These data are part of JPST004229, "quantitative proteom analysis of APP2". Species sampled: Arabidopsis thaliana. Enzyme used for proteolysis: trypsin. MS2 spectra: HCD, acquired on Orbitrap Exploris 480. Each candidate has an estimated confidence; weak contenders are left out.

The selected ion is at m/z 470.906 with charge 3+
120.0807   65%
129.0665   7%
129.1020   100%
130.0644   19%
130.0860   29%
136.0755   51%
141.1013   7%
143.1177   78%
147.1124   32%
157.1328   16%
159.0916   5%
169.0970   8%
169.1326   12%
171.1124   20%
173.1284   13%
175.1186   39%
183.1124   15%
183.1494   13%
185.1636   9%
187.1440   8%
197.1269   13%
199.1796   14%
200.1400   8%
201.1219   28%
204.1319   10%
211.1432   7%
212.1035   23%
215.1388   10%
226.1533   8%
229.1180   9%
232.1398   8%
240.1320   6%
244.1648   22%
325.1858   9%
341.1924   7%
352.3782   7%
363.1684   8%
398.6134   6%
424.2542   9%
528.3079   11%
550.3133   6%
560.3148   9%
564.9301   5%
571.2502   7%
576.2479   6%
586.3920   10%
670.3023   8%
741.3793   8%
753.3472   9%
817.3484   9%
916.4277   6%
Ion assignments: y1 = 147.1124; y2 = 204.1319; y3 = 341.1924; y5 = 571.2502; y6 = 670.3023; y7 = 817.3484; y8 = 916.4277; b2 = 171.1124; y1-H2O = 129.1020; y1-NH3 = 130.0860; y7-CH4SO = 753.3472; a2 = 143.1177; internal-IPN = 325.1858; internal-PNLV = 424.2542
Assignment: GIPNLVM[Oxidation]VDDHGK
Estimated confidence: 0.99
PTMs: oxidation on M7 | Calculated mass: 1409.6973 Da | Backbone bonds with an ion: 8 of 12 | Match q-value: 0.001 | Stretches of unproven order: G1-I2, P3-L5